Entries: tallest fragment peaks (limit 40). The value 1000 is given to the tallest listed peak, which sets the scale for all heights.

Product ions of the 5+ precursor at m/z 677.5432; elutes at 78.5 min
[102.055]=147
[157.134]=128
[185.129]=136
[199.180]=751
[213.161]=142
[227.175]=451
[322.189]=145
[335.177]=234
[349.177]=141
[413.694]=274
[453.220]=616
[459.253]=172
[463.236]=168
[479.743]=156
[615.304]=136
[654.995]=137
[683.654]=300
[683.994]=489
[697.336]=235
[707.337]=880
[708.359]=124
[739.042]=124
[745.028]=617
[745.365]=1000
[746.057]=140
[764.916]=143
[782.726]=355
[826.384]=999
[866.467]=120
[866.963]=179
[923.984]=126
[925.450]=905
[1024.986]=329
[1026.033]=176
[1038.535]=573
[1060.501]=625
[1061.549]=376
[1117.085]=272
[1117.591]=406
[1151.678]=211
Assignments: imm. E at 102.055 | int. IA-CO at 157.134 | int. IA at 185.129 | int. LI-CO at 199.180 | int. VL at 213.161 | int. LI at 227.175 | y2 at 322.189 | b6++ at 349.177 | b7++ at 413.694 | b4 at 453.220 | y3 at 459.253 | b8++ at 463.236 | y7++ at 479.743 | y10++ at 615.304 | y18+++ at 683.654 | y18+++ 13C at 683.994 | b6 at 697.336 | y19+++ at 707.337 | y20+++ at 745.028 | y20+++ 13C at 745.365 | y21+++ at 782.726 | b7 at 826.384 | b8 at 925.450 | y18++ at 1024.986 | b9 at 1038.535 | y19++ at 1060.501
Peptide matches:
1) (-17.03)-QRGQPFEVLIIASDDGFKAVVGDAQYHHFR [very likely]
Elemental formula: C154H227N43O44; Calculated mass: 3382.6847 Da; Bond coverage: 12 of 29; Precursor neutral mass: 3382.680 Da

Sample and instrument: Sample origin: Homo sapiens. Fragmentation by HCD.